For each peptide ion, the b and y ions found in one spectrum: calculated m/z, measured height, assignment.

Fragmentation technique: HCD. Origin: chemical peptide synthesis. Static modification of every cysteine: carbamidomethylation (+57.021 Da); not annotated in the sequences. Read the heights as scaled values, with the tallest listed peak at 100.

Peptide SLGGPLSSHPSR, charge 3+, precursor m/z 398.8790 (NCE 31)
175.119	60	y1
201.123	33	b2
248.635	5	y4(2+)
258.145	18	b3
262.151	4	y2
315.166	3	b4
359.204	49	y3
412.219	4	b5
440.735	34	y8(2+)
467.243	11	b10(2+)
469.246	19	y9(2+)
496.263	15	y4
497.757	100	y10(2+)
525.303	1	b6
554.299	18	y11(2+)
583.295	25	y5
670.327	56	y6
783.411	13	y7
880.464	1	y8

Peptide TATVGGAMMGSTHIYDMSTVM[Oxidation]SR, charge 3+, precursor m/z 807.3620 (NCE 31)
173.092	100	b2
175.119	15	y1
262.151	7	y2
274.140	60	b3
305.155	1	y5(2+)
373.208	5	b4
409.186	9	y3
430.230	4	b5
487.251	1	b6
508.255	5	y4
609.302	5	y5
658.310	1	b14(2+)
678.308	7	y11(2+)
689.329	1	b8
696.334	12	y6
728.832	2	y12(2+)
772.348	2	y13(2+)
797.355	2	b16(2+)
800.858	11	y14(2+)
820.369	1	b9
827.375	17	y7
866.379	9	y15(2+)
877.391	1	b10
906.392	2	b18(2+)
931.899	12	y16(2+)
942.402	10	y8
956.916	2	b19(2+)
964.423	9	b11
967.417	6	y17(2+)
995.928	10	y18(2+)
1006.450	1	b20(2+)
1024.439	61	y19(2+)
1065.470	5	b12
1073.973	32	y20(2+)
1105.465	39	y9
1124.497	9	y21(2+)
1160.016	1	y22(2+)
1218.549	19	y10
1315.613	1	b14
1355.608	9	y11
1456.656	5	y12
1543.688	1	y13
1600.709	4	y14
1731.750	2	y15

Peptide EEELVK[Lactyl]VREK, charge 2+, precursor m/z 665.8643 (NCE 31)
147.113	100	y1
259.092	7	b2
276.155	40	y2
388.135	4	b3
432.257	3	y3
472.300	1	y7(2+)
501.219	5	b4
528.290	3	b8(2+)
531.325	4	y4
536.822	1	y8(2+)
600.288	1	b5
731.441	10	y5
830.509	6	y6
899.472	1	b7
943.594	2	y7
1055.573	6	b8
1072.636	1	y8

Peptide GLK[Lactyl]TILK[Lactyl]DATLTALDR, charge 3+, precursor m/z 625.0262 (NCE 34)
171.113	8	b2
175.119	43	y1
288.161	1	y5(2+)
290.146	7	y2
371.229	34	b3
395.227	3	y7(2+)
403.230	17	y3
449.784	2	b7(2+)
472.277	15	b4
474.267	38	y4
507.298	1	b8(2+)
575.315	100	y5
585.361	13	b5
588.317	1	y10(2+)
593.340	9	b10(2+)
688.399	55	y6
698.445	16	b6
789.446	70	y7
860.484	26	y8
898.561	5	b7
975.511	43	y9
1013.588	4	b8
1084.625	1	b9
1175.627	7	y10
1185.672	1	b10
1288.711	3	y11

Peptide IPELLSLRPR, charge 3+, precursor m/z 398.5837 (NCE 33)
175.119	27	y1
211.144	4	b2
272.172	19	y2
314.698	8	y5(2+)
340.187	20	b3
371.240	10	y6(2+)
427.782	71	y7(2+)
492.303	100	y8(2+)
540.830	70	y9(2+)
628.389	19	y5
741.473	13	y6
854.557	10	y7

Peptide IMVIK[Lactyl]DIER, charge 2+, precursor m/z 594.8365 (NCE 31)
175.119	19	y1
245.132	79	b2
304.162	7	y2
344.200	19	b3
366.698	4	y5(2+)
417.246	15	y3
423.240	15	y6(2+)
457.284	2	b4
472.774	5	y7(2+)
507.781	1	b8(2+)
532.273	29	y4
732.389	60	y5
772.427	1	b6
845.473	67	y6
885.511	1	b7
944.541	100	y7
1075.582	24	y8

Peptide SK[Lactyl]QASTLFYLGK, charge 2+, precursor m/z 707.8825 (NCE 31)
147.113	81	y1
204.134	93	y2
288.155	100	b2
317.218	34	y3
416.214	54	b3
468.245	3	b8(2+)
480.282	58	y4
500.279	3	y9(2+)
574.283	4	b5
627.350	28	y5
634.830	2	b11(2+)
740.434	30	y6
841.482	16	y7
928.514	47	y8
935.483	6	b8
999.551	35	y9
1098.547	2	b9
1127.609	26	y10

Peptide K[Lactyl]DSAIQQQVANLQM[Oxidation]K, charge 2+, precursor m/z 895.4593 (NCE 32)
147.113	65	y1
294.148	65	y2
316.150	99	b2
403.182	25	b3
422.207	13	y3
422.214	13	b7(2+)
474.219	100	b4
535.291	30	y4
587.304	38	b5
649.334	17	y5
715.362	37	b6
720.371	37	y6
819.439	21	y7
843.421	21	b7
947.498	55	y8
1070.548	3	b9
1203.615	63	y10
1387.736	9	y12
1589.795	6	y14

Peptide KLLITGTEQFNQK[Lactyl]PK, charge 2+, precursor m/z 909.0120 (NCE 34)
242.186	7	b2
355.270	22	b3
468.354	33	b4
624.815	20	y10(2+)
626.424	29	b6
675.338	17	y11(2+)
731.880	7	y12(2+)
787.433	100	b13(2+)
1191.600	55	y9
1245.684	8	b11
1248.622	37	y10
1349.670	51	y11
1462.754	11	y12

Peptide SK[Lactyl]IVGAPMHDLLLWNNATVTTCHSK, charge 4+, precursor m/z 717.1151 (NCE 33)
147.113	7	y1
201.123	10	b3(2+)
234.145	5	y2
288.155	100	b2
316.645	11	y5(2+)
371.204	12	y3
401.239	38	b3
416.703	2	y7(2+)
500.308	5	b4
554.776	5	b10(2+)
611.318	6	b11(2+)
628.366	3	b6
667.860	9	b12(2+)
724.403	3	b13(2+)
874.464	3	b15(2+)
1108.546	2	b10
1221.630	6	b11
1232.569	4	y11
1334.714	10	b12
1447.798	11	b13

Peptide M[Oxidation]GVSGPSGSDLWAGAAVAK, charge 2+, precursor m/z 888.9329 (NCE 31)
147.113	56	y1
205.064	52	b2
218.150	35	y2
304.133	100	b3
317.218	13	y3
388.255	25	y4
391.165	38	b4
448.186	25	b5
459.293	3	y5
516.314	24	y6
587.351	19	y7
632.271	14	b7
665.344	34	y14(2+)
689.292	6	b8
693.854	12	y15(2+)
773.430	18	y8
786.904	7	y17(2+)
815.415	15	y18(2+)
886.515	14	y9
891.351	1	b10
1001.541	29	y10
1088.573	10	y11
1145.595	14	y12
1190.515	5	b12
1232.627	10	y13
1329.680	25	y14
1386.701	21	y15
1473.733	19	y16

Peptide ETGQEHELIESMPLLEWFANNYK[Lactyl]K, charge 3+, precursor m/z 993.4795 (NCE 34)
147.113	44	y1
231.098	26	b2
347.229	46	y2
809.415	64	y6
811.322	37	b7
924.406	44	b8
956.484	46	y7
971.474	100	y15(2+)
1037.490	60	b9
1142.563	62	y8
1166.532	37	b10
1253.564	32	b11
1271.605	44	y9
1384.605	23	b12

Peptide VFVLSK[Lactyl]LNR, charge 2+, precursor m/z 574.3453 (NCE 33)
175.119	10	y1
247.144	85	b2
289.162	8	y2
345.201	2	y5(2+)
346.213	17	b3
401.743	4	y6(2+)
402.246	11	y3
459.297	2	b4
602.362	12	y4
689.394	80	y5
802.478	100	y6
901.547	100	y7
1048.615	16	y8